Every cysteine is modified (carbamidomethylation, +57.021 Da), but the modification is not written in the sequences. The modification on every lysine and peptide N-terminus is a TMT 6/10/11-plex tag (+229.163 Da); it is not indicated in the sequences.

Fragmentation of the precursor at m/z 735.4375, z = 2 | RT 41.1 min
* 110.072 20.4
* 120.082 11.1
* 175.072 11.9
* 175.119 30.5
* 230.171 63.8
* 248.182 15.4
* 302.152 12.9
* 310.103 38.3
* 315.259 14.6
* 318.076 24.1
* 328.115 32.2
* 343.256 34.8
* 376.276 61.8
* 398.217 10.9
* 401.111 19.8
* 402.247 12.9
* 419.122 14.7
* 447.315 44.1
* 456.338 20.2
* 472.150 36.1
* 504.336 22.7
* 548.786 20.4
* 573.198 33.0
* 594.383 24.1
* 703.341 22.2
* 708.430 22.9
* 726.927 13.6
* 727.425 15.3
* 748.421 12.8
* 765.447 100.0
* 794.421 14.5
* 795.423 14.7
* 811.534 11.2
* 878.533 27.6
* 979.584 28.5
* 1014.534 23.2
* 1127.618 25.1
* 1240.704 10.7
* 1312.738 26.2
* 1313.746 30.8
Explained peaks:
y1 175.119
tag ion 230.171
a1 315.259
b1 343.256
y3 402.247
b2 456.338
p-NH3++ 726.927
p-NH3++ 13C 727.425
b5 811.534
y8 1014.534
y9 1127.618
Candidate peptides: {"LIQNIQENIR": "99%"}
Explained intensity: 26%
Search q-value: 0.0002
Measured neutral mass: 1468.860 Da

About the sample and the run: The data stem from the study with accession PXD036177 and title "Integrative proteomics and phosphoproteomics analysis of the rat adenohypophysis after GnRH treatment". Sample: Rattus norvegicus. The sample: material: adenohypophysis; multiplexed conditions: negative control and GnRH (gonadorelin) treated. The digestion used trypsin. Fragmentation by HCD; spectra measured on Q Exactive HF.